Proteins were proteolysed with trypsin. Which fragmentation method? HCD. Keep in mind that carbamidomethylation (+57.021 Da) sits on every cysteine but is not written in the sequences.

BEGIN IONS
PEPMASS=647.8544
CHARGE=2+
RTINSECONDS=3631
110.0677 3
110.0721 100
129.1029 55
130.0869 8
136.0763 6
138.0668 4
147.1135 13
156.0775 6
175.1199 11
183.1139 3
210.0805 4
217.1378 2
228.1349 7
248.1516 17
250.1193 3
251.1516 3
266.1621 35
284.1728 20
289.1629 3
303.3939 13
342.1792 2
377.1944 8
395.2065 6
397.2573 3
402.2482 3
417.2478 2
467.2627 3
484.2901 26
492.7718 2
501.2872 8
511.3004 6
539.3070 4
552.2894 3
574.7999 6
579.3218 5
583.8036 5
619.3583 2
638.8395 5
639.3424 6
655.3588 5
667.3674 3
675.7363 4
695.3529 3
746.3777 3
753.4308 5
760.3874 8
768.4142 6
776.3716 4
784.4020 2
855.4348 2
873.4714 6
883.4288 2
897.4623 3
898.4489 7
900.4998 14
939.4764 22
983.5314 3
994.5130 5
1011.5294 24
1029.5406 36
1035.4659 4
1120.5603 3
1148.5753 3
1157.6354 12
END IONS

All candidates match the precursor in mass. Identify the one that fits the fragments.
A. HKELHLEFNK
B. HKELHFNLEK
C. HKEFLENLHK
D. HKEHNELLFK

It's C: HKEFLENLHK. Matched b and y ions stand at 9 for A, 9 for B, 16 for C and 9 for D.

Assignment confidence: near certain
Matched peaks: immonium H at 110.0721 | y1-H2O at 129.1029 | y1-NH3 at 130.0869 | y1 at 147.1135 | int NL at 228.1349 | b2-H2O at 248.1516 | int LH at 251.1516 | b2 at 266.1621 | y2 at 284.1728 | b3-H2O at 377.1944 | b3 at 395.2065 | y3 at 397.2573 | y4 at 511.3004 | b9++ at 574.7999 | y9++ at 579.3218 | precursor-H2O++ at 638.8395 | precursor-NH3++ at 639.3424 | b5 at 655.3588 | y6 at 753.4308 | b6 at 784.4020 | b7 at 898.4489 | y7 at 900.4998 | a8 at 983.5314 | b8 at 1011.5294 | y8 at 1029.5406 | y9 at 1157.6354